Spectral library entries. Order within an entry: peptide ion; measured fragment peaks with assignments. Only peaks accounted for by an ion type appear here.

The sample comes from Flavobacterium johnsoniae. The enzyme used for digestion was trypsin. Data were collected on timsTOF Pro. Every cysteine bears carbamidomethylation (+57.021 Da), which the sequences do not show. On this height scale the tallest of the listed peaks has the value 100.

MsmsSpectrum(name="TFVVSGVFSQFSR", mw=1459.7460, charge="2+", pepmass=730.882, mass=np.array([221.128, 249.123, 348.194, 409.219, 419.269, 447.262, 534.293, 537.281, 573.305, 591.315, 624.311, 690.382, 771.375, 837.445, 870.448, 909.448, 927.469, 996.487, 1014.505, 1113.569, 1212.648]), ab=np.array([23, 27, 43, 5, 6, 17, 4, 10, 7, 15, 32, 6, 54, 2, 26, 3, 65, 3, 100, 51, 26]), ion=["a(2)", "b(2)", "b(3)", "y(3)", "a(4)", "b(4)", "b(5)", "y(4)", "b(6)-H2O", "b(6)", "y(5)", "b(7)", "y(6)", "b(8)", "y(7)", "y(8)-H2O", "y(8)", "y(9)-H2O", "y(9)", "y(10)", "y(11)"])
Probability: 99%

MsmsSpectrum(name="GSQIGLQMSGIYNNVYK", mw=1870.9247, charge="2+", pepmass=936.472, mass=np.array([255.109, 273.115, 310.176, 386.202, 409.240, 425.217, 443.222, 491.227, 528.311, 538.300, 556.313, 637.330, 656.375, 667.346, 684.368, 798.382, 800.403, 815.405, 902.433, 970.506, 1057.534, 1188.579, 1299.629, 1316.620, 1486.724, 1871.930]), ab=np.array([3, 11, 8, 7, 6, 6, 21, 4, 9, 27, 31, 21, 5, 8, 22, 7, 43, 20, 13, 31, 22, 35, 4, 15, 5, 100]), ion=["b(3)-H2O", "b(3)", "y(2)", "b(4)", "y(3)", "b(5)-H2O", "b(5)", "int. YNNV", "a(6)", "b(6)-H2O", "b(6)", "y(5)", "a(7)", "b(7)-NH3", "b(7)", "b(8)-NH3", "y(6)", "b(8)", "b(9)", "y(8)", "y(9)", "y(10)", "y(11)-NH3", "y(11)", "y(13)", "p"])
Probability: 99%

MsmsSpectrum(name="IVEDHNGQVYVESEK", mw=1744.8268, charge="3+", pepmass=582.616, mass=np.array([363.184, 481.204, 492.232, 578.282, 591.298, 636.796, 702.818, 754.363, 758.334, 758.844, 853.418, 893.412, 992.493, 1289.603, 1533.687, 1615.724, 1632.753]), ab=np.array([4, 10, 20, 7, 28, 4, 6, 59, 8, 30, 7, 19, 5, 30, 92, 24, 100]), ion=["y(3)", "int. VEDH", "y(4)", "b(10)++", "y(5)", "y(11)-NH3++", "y(12)++", "y(6)", "y(13)-H2O++", "y(13)-NH3++", "y(7)", "b(8)", "b(9)", "y(11)", "y(13)", "y(14)-NH3", "y(14)"])
Probability: 99%

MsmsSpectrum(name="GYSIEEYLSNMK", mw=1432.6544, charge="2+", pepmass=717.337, mass=np.array([221.094, 290.117, 308.126, 392.201, 403.201, 421.210, 479.231, 755.380, 884.423, 937.441, 995.451, 1013.465, 1126.546, 1213.577, 1214.580]), ab=np.array([8, 6, 32, 28, 40, 8, 67, 62, 73, 7, 46, 100, 32, 28, 28]), ion=["b(2)", "b(3)-H2O", "b(3)", "y(3)", "b(4)-H2O", "b(4)", "y(4)", "y(6)", "y(7)", "b(8)-H2O", "y(8)-H2O", "y(8)", "y(9)", "y(10)", "y(10) M+1"])
Probability: 99%

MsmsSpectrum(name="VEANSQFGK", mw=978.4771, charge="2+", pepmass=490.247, mass=np.array([351.204, 420.190, 462.235, 479.260, 566.291, 663.308, 680.331, 734.350, 751.373, 862.408, 880.419]), ab=np.array([13, 2, 7, 6, 25, 7, 15, 9, 100, 7, 53]), ion=["y(3)", "int. SQFG", "y(4)-NH3", "y(4)", "y(5)", "y(6)-NH3", "y(6)", "y(7)-NH3", "y(7)", "y(8)-H2O", "y(8)"])
Probability: 99%